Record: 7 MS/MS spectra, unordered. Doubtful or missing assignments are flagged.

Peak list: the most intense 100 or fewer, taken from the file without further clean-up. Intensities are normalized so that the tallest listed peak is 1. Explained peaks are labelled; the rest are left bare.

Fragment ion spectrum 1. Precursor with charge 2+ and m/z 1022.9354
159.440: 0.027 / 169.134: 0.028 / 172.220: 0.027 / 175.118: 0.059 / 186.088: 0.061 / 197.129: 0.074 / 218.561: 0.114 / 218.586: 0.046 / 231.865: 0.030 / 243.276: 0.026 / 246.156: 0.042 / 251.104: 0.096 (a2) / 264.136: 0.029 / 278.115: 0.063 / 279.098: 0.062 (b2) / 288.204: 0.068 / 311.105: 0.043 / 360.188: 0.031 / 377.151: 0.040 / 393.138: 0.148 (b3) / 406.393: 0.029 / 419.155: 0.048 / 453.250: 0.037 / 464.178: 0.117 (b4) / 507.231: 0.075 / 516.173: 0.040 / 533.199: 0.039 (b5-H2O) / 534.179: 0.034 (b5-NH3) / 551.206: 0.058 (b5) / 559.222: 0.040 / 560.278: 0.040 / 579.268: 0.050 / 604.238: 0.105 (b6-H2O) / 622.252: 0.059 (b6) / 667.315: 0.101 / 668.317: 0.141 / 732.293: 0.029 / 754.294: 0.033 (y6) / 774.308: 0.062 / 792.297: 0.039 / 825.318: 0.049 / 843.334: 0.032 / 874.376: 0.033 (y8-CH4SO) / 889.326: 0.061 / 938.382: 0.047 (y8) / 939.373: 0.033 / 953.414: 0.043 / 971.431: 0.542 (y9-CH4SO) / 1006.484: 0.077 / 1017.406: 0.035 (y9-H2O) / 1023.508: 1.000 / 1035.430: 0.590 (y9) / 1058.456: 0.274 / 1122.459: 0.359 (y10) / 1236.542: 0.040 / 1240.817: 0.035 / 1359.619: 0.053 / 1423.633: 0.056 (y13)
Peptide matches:
- DYNASASTISPPSSM[+15.9949]EEDK [99%]
Mass error: -0.8 ppm; Protein's organism: Homo sapiens

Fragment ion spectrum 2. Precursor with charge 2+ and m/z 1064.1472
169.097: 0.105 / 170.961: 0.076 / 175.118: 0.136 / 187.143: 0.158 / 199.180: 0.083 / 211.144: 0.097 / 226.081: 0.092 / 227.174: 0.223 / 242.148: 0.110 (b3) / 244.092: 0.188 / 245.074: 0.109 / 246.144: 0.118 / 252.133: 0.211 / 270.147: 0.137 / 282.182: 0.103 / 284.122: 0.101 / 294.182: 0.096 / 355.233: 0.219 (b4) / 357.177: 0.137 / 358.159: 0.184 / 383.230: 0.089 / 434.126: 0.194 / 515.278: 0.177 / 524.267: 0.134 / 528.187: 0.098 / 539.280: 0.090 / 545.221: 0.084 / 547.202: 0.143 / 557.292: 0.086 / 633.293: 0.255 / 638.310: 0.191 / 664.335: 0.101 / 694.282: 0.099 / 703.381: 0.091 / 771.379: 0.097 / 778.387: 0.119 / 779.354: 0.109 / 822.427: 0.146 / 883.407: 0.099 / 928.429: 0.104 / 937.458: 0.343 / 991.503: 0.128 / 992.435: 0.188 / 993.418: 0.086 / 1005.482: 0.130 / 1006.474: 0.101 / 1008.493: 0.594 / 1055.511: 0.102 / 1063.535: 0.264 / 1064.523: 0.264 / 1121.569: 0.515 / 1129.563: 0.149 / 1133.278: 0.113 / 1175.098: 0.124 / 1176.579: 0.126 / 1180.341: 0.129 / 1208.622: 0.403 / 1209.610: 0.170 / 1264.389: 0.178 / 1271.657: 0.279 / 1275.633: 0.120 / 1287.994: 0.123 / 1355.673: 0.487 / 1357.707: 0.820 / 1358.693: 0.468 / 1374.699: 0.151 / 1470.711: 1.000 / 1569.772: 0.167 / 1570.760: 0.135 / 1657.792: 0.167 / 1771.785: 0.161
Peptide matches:
- LAGLLDLNNAILQLVKKYK [55%]
- MRTPGPLPVLLLLLAGAPAAR [10%]

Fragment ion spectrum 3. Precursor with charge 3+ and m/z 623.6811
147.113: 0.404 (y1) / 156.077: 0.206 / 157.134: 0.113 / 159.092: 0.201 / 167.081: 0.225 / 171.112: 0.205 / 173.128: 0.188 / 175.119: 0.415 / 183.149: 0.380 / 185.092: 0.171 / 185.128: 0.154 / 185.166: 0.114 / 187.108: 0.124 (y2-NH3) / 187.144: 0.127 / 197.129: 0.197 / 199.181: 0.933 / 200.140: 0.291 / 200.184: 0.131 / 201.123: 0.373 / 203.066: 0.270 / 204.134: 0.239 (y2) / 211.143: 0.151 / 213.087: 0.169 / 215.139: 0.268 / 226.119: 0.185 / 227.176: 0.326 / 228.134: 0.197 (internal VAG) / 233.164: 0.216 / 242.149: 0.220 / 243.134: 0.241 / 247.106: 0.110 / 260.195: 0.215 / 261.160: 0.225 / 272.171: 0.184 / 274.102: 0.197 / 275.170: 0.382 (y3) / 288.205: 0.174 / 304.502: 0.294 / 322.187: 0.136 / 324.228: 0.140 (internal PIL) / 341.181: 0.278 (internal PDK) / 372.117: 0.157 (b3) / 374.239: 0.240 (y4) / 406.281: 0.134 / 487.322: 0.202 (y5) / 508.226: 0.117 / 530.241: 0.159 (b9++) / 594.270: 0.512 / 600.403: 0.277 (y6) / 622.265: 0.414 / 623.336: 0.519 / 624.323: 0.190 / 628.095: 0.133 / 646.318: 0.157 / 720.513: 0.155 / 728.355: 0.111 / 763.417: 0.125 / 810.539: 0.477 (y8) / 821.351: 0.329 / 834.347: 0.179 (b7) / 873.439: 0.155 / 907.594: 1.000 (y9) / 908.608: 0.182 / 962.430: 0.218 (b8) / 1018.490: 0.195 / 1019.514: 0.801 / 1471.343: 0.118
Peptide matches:
- [-17.0265]-QMELHPDKPPILLVAGK [99%]
Mass error: -0.8 ppm; Protein's organism: Homo sapiens

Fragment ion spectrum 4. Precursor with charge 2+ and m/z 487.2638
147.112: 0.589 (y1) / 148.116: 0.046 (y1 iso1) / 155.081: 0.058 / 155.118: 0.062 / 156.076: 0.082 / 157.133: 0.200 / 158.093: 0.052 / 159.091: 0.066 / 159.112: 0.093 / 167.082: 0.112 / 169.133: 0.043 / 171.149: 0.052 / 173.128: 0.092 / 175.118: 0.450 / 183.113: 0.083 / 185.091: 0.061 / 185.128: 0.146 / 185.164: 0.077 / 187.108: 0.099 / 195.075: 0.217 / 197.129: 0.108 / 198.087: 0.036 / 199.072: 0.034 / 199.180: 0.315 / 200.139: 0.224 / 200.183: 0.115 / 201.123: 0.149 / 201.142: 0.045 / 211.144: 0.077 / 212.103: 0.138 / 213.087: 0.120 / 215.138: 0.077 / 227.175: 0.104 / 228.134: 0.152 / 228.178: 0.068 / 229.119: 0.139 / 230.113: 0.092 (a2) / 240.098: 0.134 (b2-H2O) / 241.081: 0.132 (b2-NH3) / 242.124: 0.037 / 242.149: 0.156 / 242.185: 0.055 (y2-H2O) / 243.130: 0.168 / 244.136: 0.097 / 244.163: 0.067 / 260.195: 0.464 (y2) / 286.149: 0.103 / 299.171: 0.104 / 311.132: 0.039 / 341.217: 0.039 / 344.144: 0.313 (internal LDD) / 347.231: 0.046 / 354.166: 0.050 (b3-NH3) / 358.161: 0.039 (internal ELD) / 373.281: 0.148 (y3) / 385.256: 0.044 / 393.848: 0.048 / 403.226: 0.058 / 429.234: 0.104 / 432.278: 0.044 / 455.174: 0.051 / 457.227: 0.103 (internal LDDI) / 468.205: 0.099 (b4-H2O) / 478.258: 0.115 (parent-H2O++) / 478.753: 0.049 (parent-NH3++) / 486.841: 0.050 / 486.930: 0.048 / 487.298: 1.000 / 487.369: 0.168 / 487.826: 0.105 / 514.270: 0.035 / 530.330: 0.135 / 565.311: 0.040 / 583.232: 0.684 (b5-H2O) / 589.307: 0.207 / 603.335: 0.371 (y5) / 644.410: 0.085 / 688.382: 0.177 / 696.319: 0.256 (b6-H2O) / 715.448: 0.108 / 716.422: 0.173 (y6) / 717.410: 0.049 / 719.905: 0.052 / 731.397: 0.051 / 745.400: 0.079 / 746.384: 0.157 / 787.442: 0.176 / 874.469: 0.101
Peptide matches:
- QELDDILK [85%]
- VEDLEQLK [10%]
Mass error: +0.3 ppm

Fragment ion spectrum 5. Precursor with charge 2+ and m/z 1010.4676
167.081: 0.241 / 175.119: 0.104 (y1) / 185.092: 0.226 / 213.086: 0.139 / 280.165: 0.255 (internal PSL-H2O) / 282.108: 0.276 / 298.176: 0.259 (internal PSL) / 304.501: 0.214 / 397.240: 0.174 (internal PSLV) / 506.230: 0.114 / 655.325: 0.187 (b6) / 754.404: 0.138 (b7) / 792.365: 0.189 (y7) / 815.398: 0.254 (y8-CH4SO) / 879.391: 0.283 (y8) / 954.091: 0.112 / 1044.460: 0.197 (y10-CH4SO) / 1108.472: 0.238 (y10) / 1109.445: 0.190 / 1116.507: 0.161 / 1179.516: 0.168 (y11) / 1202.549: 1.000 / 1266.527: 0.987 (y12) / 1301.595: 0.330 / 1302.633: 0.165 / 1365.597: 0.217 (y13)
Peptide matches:
- ELDPSLVSANDSPSGM[+15.9949]QTR [90%]
Mass error: -0.4 ppm; Protein's organism: Homo sapiens

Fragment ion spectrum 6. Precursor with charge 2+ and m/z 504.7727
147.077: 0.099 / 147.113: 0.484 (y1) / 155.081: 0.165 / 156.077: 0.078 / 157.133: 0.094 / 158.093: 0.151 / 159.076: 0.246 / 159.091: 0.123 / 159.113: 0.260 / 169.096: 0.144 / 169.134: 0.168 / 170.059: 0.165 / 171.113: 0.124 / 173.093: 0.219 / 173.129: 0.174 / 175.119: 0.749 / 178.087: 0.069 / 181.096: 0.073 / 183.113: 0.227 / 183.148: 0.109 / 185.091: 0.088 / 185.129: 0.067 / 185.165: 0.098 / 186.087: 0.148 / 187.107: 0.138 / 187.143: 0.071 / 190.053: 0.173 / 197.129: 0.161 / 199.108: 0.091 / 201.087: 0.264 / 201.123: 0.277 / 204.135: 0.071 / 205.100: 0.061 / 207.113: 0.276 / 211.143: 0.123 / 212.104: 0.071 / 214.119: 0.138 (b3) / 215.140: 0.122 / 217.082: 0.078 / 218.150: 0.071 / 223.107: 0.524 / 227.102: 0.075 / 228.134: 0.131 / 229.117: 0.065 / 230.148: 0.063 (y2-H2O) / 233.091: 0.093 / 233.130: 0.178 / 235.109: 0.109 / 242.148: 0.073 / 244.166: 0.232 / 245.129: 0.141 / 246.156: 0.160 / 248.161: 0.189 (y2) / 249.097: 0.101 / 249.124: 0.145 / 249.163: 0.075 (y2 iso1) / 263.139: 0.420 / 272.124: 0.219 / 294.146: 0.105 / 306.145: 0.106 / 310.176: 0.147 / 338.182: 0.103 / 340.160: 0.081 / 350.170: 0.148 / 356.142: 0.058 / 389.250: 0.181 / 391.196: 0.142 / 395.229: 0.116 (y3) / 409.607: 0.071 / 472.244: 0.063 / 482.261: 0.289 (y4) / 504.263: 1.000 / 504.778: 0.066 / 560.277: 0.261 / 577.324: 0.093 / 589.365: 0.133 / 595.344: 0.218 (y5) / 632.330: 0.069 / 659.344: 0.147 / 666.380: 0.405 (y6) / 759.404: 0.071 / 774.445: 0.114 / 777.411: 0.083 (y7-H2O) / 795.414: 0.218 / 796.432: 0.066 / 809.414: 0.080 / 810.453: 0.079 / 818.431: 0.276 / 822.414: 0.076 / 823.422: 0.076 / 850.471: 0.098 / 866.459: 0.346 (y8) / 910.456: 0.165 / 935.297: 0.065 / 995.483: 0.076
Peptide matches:
- AAAEALSFTK [99%]
Mass error: +2.1 ppm; Protein's organism: Homo sapiens

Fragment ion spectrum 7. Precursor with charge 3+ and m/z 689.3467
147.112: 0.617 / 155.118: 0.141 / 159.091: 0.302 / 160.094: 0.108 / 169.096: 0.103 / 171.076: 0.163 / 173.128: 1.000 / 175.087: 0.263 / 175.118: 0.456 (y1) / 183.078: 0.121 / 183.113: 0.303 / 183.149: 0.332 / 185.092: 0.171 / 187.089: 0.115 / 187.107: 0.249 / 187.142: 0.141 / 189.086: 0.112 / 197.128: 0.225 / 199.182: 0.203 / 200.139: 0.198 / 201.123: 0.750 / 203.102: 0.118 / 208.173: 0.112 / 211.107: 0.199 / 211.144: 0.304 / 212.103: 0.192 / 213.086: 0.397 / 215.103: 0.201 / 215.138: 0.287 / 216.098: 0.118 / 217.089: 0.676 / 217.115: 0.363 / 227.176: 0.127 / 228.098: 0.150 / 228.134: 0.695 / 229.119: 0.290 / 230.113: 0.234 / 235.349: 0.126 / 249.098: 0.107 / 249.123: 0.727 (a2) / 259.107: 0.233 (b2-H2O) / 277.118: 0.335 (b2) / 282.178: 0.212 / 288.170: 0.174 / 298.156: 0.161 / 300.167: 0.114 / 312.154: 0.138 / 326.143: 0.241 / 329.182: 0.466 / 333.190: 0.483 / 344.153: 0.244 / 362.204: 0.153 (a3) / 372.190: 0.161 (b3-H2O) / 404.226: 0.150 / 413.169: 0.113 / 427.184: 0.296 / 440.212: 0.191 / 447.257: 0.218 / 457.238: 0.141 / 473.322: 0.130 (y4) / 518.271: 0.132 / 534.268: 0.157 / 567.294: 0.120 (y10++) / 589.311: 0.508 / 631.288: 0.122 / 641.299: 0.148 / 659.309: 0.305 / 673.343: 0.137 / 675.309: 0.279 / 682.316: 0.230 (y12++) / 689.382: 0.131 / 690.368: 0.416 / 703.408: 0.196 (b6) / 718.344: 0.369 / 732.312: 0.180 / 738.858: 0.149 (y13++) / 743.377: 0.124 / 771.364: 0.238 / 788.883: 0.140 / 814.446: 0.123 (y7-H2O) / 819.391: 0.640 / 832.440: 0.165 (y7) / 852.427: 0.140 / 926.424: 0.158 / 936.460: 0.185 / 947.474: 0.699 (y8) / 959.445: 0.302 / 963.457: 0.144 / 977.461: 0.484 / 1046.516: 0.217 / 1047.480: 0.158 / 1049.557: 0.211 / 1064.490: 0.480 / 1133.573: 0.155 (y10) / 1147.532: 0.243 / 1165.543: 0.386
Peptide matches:
- EFLLSLDDSVDETEAVKR [90%]
Mass error: -1.6 ppm; Protein's organism: Homo sapiens

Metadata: Species of origin: Homo sapiens. The peptides come from proteins digested with trypsin. Data were collected on Q Exactive HF. These are deconvoluted peaks, so an ion of higher charge, the precursor included, can appear at its 1+ m/z.